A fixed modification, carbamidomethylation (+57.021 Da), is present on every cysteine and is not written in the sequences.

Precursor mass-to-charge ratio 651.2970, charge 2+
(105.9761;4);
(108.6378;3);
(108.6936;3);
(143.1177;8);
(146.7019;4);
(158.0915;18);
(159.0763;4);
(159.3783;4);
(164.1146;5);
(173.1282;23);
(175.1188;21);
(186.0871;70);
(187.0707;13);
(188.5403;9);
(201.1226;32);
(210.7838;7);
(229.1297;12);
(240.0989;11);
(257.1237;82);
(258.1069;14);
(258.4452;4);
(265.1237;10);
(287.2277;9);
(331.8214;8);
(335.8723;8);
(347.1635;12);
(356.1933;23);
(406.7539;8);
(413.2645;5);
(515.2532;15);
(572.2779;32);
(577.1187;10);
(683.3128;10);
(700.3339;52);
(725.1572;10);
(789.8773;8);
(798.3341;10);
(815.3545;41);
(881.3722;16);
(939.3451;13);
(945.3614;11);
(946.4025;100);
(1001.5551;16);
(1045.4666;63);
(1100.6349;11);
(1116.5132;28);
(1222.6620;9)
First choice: NAAVMDQGPAGDR (99%)
Formula: C51H84N18O20S
Precursor error: -2.7 ppm
Explained intensity: 67%
Bond coverage: 9 of 12
Residues the ladder does not order: N1-A2, P9-A10, G11-D12
Ions assigned:
175.1188,y1
347.1635,y3
515.2532,y5
572.2779,y6
700.3339,y7
815.3545,y8
946.4025,y9
1045.4666,y10
1116.5132,y11
186.0871,b2
257.1237,b3
356.1933,b4
683.3128,y7-NH3
798.3341,y8-NH3
240.0989,b3-NH3
158.0915,a2
229.1297,a3

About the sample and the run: Sample details: run type: standard. Fragmented by HCD. Sample: chemically synthesised peptides.